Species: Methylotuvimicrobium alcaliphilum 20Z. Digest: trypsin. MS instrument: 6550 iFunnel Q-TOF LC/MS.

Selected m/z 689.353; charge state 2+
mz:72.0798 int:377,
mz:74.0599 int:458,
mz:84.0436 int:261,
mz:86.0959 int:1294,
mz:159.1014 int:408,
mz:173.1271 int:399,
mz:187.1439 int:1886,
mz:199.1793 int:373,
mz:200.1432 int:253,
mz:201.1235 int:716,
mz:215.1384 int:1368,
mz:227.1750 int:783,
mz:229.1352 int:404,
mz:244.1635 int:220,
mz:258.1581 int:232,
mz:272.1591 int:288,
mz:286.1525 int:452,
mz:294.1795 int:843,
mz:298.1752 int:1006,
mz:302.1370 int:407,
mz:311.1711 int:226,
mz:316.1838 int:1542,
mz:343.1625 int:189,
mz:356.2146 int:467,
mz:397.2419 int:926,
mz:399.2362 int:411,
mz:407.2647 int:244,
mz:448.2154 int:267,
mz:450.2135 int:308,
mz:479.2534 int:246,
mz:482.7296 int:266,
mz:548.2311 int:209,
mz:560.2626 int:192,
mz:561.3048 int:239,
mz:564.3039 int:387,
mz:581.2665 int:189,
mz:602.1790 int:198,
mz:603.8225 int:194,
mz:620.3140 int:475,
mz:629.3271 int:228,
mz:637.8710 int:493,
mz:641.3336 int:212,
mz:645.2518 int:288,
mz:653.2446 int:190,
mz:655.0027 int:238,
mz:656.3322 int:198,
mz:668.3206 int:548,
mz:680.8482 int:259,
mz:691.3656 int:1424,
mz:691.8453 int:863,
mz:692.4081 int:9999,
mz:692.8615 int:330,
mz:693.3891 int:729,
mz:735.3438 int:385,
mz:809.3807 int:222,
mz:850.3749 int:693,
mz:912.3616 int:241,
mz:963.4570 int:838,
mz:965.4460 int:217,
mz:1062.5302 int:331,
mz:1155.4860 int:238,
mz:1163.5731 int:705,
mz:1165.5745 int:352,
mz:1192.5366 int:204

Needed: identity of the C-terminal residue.
Arginine [R].

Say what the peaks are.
[(450.2135, "y4+"), (620.3140, "y6+ +GI"), (735.3438, "y7+ +N[Deamidated]"), (850.3749, "y8+ +D"), (963.4570, "y9+ +I"), (1062.5302, "y10+ +V"), (1163.5731, "y11+ +T"), (215.1384, "b2+ +TI"), (316.1838, "b3+ +T"), (298.1752, "b3-H2O+"), (397.2419, "b4-H2O+"), (74.0599, "a1+"), (187.1439, "a2+"), (680.8482, "precursor-NH3++"), (343.1625, "internal N[Deamidated]GIG"), (72.0798, "Imm-V"), (86.0959, "Imm-L/I")]

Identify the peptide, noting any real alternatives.
TITVIDN[Deamidated]GIGMSR, 99%